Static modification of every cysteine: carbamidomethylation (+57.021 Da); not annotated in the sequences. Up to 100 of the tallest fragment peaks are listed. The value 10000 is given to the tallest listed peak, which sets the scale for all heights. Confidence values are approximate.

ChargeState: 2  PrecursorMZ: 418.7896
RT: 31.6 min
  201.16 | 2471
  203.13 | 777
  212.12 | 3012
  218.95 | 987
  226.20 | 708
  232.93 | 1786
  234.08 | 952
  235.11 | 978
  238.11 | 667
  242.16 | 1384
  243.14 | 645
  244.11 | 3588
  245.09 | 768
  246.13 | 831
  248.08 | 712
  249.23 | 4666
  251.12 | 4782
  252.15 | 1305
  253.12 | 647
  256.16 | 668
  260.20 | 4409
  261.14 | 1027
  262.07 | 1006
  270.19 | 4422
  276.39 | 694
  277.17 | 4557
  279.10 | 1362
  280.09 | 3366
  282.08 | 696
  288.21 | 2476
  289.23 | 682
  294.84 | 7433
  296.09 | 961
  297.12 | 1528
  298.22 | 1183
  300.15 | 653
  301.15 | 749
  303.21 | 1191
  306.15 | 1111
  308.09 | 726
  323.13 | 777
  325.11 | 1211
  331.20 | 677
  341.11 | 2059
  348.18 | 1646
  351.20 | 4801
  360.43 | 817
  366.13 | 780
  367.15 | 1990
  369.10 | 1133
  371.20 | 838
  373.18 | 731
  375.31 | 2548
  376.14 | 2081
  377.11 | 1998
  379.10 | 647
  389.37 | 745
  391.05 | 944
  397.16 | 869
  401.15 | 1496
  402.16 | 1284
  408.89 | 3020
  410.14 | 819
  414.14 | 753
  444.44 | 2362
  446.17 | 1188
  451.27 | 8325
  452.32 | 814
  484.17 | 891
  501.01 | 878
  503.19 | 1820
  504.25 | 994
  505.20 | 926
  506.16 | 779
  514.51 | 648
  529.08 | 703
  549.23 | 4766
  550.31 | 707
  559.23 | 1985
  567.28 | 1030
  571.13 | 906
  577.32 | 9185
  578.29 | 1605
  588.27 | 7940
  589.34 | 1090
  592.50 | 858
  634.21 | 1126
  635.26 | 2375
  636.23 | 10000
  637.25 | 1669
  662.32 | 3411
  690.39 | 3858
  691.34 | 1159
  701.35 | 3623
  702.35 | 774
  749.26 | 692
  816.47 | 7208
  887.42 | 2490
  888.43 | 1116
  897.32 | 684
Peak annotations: y2 +LK (260.20), y3 +L (373.18), y5 +PP (567.28), b2 +RL (270.19), b3 +P (367.15), b5 +PL (577.32), b6 +L (690.39), b4-H2O (446.17), a2 or y2-H2O (242.16), b5 isotope (578.29), b6 isotope (691.34)
ID: RLPPLLK
Estimated confidence: highly likely
Modified residues: none; Matched intensity: 16%; Cleavages seen: 5 of 6; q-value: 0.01

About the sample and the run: Organism(s): Bacillus subtilis subsp. subtilis NCIB 3610 = ATCC 6051 = DSM 10. Experimental condition: strain: NCIB 3610; material: pellicle biofilm cells; time: 28 h. The proteins were cleaved with trypsin. The spectra were recorded with HCD fragmentation. Fragment m/z values are accurate only to about 0.5.